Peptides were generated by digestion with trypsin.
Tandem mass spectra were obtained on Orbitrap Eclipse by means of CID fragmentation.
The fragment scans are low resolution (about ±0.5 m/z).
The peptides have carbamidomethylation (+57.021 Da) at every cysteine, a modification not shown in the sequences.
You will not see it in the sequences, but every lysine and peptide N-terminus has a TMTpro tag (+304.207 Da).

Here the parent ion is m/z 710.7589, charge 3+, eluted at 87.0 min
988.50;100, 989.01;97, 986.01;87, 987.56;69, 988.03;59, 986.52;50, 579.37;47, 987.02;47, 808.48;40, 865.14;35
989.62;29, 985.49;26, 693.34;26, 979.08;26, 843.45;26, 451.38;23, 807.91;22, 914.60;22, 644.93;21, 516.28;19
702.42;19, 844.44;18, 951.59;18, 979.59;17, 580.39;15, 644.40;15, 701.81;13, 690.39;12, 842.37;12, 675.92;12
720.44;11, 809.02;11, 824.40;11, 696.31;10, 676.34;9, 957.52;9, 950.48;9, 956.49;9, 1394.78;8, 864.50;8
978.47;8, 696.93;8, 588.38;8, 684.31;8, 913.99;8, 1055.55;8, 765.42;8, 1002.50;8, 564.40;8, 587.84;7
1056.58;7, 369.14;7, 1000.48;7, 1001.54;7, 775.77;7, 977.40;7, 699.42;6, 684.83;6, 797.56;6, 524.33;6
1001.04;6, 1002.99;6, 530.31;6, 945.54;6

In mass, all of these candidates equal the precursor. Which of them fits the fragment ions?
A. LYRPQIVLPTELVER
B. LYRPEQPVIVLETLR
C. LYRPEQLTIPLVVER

Candidate A, LYRPQIVLPTELVER. Compare the matched b and y ions: 15 for A, 6 for B and 6 for C.

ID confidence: near certain, 99%
Peak annotations: 369.14 (b_3^2); 516.28 (y_4); 587.84 (b_7^2); 644.40 (b_8^2); 693.34 (b_9^2); 720.44 (b_3-17); 775.77 (y_13^2); 808.48 (b_11^2); 843.45 (y_7); 844.44 (y_7+i); 864.50 (b_12^2); 913.99 (b_13^2); 945.54 (b_5-17); 956.49 (y_8); 978.47 (b_14^2); 1055.55 (y_9)